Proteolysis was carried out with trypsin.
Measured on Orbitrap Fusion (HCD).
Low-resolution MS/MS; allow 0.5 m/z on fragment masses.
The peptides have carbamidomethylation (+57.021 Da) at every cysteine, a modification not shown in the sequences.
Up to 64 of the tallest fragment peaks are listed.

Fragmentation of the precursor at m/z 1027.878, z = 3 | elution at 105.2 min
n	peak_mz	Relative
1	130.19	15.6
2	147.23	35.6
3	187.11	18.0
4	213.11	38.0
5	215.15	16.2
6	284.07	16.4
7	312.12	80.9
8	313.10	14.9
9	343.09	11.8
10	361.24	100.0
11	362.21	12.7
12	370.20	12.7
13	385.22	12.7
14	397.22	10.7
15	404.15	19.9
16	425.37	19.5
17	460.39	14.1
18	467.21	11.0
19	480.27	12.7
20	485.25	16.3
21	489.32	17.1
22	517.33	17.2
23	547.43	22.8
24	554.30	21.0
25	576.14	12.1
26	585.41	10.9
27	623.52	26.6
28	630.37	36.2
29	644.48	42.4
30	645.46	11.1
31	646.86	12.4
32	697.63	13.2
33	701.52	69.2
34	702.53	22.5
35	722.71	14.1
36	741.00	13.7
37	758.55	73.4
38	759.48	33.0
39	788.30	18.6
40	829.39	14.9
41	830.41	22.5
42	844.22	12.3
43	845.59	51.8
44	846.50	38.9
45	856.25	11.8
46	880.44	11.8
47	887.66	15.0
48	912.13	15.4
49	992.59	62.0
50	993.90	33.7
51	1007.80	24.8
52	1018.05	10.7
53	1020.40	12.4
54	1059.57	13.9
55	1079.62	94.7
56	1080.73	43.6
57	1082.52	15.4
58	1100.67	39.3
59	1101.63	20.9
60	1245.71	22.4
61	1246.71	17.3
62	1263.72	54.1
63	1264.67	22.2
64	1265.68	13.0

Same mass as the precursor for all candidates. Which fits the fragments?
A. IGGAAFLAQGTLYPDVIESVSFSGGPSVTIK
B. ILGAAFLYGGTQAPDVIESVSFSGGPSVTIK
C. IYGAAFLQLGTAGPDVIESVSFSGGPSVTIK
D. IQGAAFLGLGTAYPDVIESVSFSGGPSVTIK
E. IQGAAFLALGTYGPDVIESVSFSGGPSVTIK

Answer: A
Count of matched b and y ions: 19 for A, 16 for B, 15 for C, 16 for D and 16 for E.

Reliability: high
Assigned peaks:
| m/z | ion |
|---|---|
| 130.19 | y1-NH3 |
| 147.23 | y1 |
| 361.24 | y3 |
| 362.21 | y3 isotope |
| 370.20 | b5 |
| 460.39 | y4 |
| 489.32 | a6 |
| 517.33 | b6 |
| 547.43 | y5 |
| 630.37 | b7 |
| 644.48 | y6 |
| 645.46 | y6 isotope |
| 701.52 | y7 or b8 |
| 758.55 | y8 |
| 759.48 | y8 isotope |
| 788.30 | b16^2+ |
| 845.59 | y9 |
| 992.59 | y10 |
| 1079.62 | y11 |
| 1080.73 | y11 isotope |
| 1100.67 | b12 |
| 1101.63 | b12 isotope |
| 1245.71 | b13-H2O |
| 1263.72 | b13 |
| 1264.67 | b13 isotope |